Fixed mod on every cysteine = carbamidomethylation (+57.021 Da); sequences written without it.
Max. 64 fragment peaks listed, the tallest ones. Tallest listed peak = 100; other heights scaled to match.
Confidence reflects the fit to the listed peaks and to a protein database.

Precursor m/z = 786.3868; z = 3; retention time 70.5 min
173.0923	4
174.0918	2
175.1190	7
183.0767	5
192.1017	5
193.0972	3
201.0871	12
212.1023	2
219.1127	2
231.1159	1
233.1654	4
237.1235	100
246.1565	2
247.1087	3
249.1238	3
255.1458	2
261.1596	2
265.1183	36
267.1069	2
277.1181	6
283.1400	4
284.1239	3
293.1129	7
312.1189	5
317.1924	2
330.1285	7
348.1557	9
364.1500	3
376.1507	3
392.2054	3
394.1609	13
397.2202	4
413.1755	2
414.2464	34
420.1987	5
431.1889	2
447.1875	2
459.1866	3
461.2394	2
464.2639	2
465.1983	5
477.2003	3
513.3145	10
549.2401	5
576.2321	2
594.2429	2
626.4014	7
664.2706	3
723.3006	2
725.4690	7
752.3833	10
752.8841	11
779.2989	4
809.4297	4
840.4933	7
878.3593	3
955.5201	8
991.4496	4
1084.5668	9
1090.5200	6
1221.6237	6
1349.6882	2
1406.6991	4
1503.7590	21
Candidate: TYEAEFLPGGAHEDDVIVPAAR (99%)
Error: +2.1 ppm; Share of listed intensity explained: 88%; Bonds covered: 18 of 21; Order not shown by the fragments: T1-Y2, F6-L7, G10-A11
Peaks accounted for:
173.0923	4 [internal-EA-CO]
174.0918	2 [none]
175.1190	7 [y1+]
183.0767	5 [internal-EA-H2O]
192.1017	5 [none]
193.0972	3 [none]
201.0871	12 [internal-EA]
212.1023	2 [internal-PGG]
219.1127	2 [none]
231.1159	1 [none]
233.1654	4 [internal-FL-CO]
237.1235	100 [a2+]
246.1565	2 [y2+]
247.1087	3 [b2-H2O+]
249.1238	3 [internal-EF-CO]
255.1458	2 [none]
261.1596	2 [internal-FL]
265.1183	36 [b2+]
267.1069	2 [internal-HE]
277.1181	6 [internal-EF]
283.1400	4 [internal-PGGA]
284.1239	3 [none]
293.1129	7 [internal-YE]
312.1189	5 [internal-EAE-H2O]
317.1924	2 [y3+]
330.1285	7 [internal-EAE]
348.1557	9 [internal-AEF]
364.1500	3 [internal-YEA]
376.1507	3 [b3-H2O+]
392.2054	3 [none]
394.1609	13 [b3+]
397.2202	4 [y4-NH3+]
413.1755	2 [none]
414.2464	34 [y4+]
420.1987	5 [internal-PGGAH]
431.1889	2 [none]
447.1875	2 [b4-H2O+]
459.1866	3 [none]
461.2394	2 [internal-AEFL]
464.2639	2 [none]
465.1983	5 [b4+]
477.2003	3 [internal-EAEF]
513.3145	10 [y5+]
549.2401	5 [internal-PGGAHE]
576.2321	2 [b5-H2O+]
594.2429	2 [b5+]
626.4014	7 [y6+]
664.2706	3 [none]
723.3006	2 [b6-H2O+]
725.4690	7 [y7+]
752.3833	10 [y15++]
752.8841	11 [y15++ 13C]
779.2989	4 [none]
809.4297	4 [none]
840.4933	7 [y8+]
878.3593	3 [none]
955.5201	8 [y9+]
991.4496	4 [none]
1084.5668	9 [y10+]
1090.5200	6 [none]
1221.6237	6 [y11+]
1349.6882	2 [y13+]
1406.6991	4 [y14+]
1503.7590	21 [y15+]

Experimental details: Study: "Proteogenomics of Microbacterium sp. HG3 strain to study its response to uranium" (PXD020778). Sample from Microbacterium sp. Sample conditions: strain: HG3. Proteins were cut into peptides with trypsin. Spectra were acquired on Q Exactive HF.